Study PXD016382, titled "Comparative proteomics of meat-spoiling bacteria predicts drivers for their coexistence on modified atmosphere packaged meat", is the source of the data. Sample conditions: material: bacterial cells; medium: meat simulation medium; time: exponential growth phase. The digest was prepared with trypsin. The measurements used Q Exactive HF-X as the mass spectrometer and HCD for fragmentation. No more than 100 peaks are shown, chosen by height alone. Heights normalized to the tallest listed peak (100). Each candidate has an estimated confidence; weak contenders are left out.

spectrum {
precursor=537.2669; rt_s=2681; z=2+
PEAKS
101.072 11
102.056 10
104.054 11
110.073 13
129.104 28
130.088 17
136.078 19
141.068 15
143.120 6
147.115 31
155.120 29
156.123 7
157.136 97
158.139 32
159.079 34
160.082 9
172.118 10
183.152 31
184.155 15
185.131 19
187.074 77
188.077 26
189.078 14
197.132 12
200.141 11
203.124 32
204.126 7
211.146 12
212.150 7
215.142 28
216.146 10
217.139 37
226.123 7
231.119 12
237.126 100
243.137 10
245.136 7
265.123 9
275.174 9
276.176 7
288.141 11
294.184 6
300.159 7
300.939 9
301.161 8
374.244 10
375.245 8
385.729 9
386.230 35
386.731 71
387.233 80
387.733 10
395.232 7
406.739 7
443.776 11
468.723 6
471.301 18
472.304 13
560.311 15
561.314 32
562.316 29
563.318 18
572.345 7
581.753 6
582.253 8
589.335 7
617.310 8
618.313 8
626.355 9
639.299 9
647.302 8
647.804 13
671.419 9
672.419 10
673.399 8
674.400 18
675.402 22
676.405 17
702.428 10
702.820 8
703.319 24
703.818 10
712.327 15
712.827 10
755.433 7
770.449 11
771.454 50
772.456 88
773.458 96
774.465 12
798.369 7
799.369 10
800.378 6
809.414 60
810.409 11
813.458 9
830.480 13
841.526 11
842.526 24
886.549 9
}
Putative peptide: TYGLEDTFK
Confidence: 99%
Lower-ranked matches: none in contention
Mods: none
Formula: C49H72N10O17
Cleavages seen: 5 of 8
Protein match: Xylose isomerase (xylA, A0AB35FZT3)
Location: 258-266
Neutral mass: 1072.519 Da
Stretches of unproven order: T1-Y2, G3-L4, E5-D6
Identified fragments:
  102.056 imm(E)
  129.104 y1-H2O
  130.088 y1-NH3
  136.078 imm(Y)
  147.115 y1
  237.126 a2
  265.123 b2
  276.176 y2-H2O
  294.184 y2
  395.232 y3
  639.299 y5
  809.414 y7
Probably co-isolated: VMGIVTPQVK/2 at m/z 536.32, with b2 231.119, b3 288.141, y3 374.244, y4 471.301, y5 572.345, y6 671.419, y8 841.526